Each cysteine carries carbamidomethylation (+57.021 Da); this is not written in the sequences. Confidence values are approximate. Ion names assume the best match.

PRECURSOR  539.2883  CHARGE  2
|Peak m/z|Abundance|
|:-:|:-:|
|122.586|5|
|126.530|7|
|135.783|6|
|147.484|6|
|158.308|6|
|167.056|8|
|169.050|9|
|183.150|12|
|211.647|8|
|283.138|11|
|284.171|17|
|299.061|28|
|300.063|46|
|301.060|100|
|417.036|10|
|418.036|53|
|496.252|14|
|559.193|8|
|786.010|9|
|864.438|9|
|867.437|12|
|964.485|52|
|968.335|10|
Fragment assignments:
284.17	y2 +HK
496.25	y4 +PD
867.44	y8
964.49	y9 +P
183.15	a2
283.14	int. PAN
Candidate peptides:
1. LPANSVPDHK - 0.90
Monoisotopic mass: 1076.5615 Da | Share of listed intensity explained: 26% | Bond coverage: 4 of 9 | Neutral mass: 1076.562 Da

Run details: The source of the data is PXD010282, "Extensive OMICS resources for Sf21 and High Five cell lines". The study covers Spodoptera frugiperda and Trichoplusia ni. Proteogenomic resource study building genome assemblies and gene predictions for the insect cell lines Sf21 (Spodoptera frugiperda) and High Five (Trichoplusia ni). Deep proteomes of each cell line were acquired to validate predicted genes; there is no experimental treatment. Recorded for this sample: strain: High Five; material: cells; extract: tryptic peptides, high pH reversed-phase prefractionated; method: MaxQuant Andromeda peak list, HCD FTMS. enzyme=trypsin. These are deconvoluted peaks, so an ion of higher charge, the precursor included, can appear at its 1+ m/z.